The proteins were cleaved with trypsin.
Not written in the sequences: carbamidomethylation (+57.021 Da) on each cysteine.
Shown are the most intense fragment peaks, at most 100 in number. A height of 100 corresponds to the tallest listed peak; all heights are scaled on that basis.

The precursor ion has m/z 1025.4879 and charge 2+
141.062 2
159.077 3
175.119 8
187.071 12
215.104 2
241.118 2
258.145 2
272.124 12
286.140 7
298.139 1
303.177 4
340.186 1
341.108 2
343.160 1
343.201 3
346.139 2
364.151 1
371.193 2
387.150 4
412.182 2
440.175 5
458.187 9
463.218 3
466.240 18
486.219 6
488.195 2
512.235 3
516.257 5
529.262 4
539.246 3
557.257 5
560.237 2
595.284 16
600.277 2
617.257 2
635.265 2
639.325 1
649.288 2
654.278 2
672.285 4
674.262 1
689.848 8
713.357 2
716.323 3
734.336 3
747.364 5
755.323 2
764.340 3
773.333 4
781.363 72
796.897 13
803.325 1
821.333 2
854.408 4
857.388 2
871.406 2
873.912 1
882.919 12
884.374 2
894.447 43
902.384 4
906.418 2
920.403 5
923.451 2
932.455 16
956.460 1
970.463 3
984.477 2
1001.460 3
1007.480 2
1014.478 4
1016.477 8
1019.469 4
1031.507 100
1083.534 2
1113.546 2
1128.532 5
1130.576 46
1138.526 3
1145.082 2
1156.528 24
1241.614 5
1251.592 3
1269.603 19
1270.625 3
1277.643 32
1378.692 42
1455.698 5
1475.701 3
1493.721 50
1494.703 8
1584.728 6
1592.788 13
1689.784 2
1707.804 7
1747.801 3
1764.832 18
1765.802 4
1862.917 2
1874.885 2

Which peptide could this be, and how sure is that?
GEVGDVDTFVHIWEYQR
Match probability: 99%

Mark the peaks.
1031.507 y7, 781.363 y5, 1493.721 y11, 1130.576 y8, 894.447 y6, 1378.692 y10, 1277.643 y9, 1156.528 b11, 1269.603 b12, 466.240 y3, 1764.832 y14, 595.284 y4, 932.455 y15++, 1592.788 y12, 796.897 y12++, 882.919 y14++, 272.124 internal-VGD, 187.071 b2, 458.187 b5, 1016.477 precursor-H2O++, 175.119 y1, 689.848 y10++, 286.140 b3, 1707.804 y13, 1584.728 b14, 1241.614 a12, 1455.698 b13, 920.403 b9, 440.175 b5-H2O, 747.364 y11++, 557.257 b6, 1128.532 a11, 854.408 y13++, 1019.469 b10, 773.333 b8, 672.285 b7, 303.177 y2, 529.262 a6, 387.150 internal-GDVD, 902.384 b9-H2O, 1014.478 y7-NH3, 1138.526 b11-H2O, 1475.701 y11-H2O, 159.077 a2, 1747.801 b15, 539.246 b6-H2O, 764.340 y5-NH3, 1251.592 b12-H2O, 1001.460 b10-H2O, 463.218 internal-VDTF, 755.323 b8-H2O, 923.451 y15-H2O++, 654.278 b7-H2O, 215.104 internal-DV, 346.139 internal-DTF-H2O, 258.145 a3, 371.193 internal-VGDV, 1113.546 y8-NH3, 639.325 y9++, 364.151 internal-DTF, 343.160 b4, 873.912 y14-H2O++

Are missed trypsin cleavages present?
The peptide contains none.

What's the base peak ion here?
That peak, m/z 1031.507, is y7: the last 7 residues (HIWEYQR), charge 1+.